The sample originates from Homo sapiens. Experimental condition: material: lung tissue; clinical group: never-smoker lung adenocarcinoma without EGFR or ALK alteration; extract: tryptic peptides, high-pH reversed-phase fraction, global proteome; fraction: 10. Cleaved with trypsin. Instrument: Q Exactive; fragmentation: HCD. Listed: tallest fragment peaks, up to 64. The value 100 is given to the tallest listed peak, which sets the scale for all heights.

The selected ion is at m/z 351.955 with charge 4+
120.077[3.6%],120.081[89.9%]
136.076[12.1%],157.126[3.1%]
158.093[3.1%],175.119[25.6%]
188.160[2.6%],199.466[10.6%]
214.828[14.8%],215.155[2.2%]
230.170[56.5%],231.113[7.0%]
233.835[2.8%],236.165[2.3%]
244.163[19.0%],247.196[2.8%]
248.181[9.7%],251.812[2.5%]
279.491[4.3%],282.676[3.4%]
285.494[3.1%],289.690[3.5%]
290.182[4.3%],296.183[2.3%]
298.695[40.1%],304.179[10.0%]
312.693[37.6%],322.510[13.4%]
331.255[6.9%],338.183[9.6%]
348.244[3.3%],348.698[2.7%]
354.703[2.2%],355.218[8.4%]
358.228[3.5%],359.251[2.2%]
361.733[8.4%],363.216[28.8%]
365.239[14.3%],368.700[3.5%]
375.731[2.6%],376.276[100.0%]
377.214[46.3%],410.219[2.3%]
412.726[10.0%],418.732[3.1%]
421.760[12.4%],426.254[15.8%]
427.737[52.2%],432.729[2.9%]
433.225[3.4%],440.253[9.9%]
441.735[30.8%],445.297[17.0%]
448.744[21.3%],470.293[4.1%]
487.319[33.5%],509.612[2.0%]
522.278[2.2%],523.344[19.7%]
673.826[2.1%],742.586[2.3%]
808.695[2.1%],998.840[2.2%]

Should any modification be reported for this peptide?
Yes. To report: a TMT 6/10/11-plex tag on the N-terminus and a TMT 6/10/11-plex tag on K7.

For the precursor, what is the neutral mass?
A neutral mass of 1403.791 Da follows from (m/z − 1.00728) × 4.

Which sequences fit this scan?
{"(+229.16)-TRHEEFK(+229.16)": "fairly high, 95%"}

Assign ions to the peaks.
376.276	y1
120.081	immonium F
230.170	intact tag
377.214	b4++
312.693	b3++
487.319	b2
441.735	b5++
523.344	y2
244.163	b2++
304.179	b3-NH3++
470.293	b2-NH3
368.700	b4-NH3++
433.225	b5-NH3++
432.729	b5-H2O++
251.812	b4+++
359.251	y1-NH3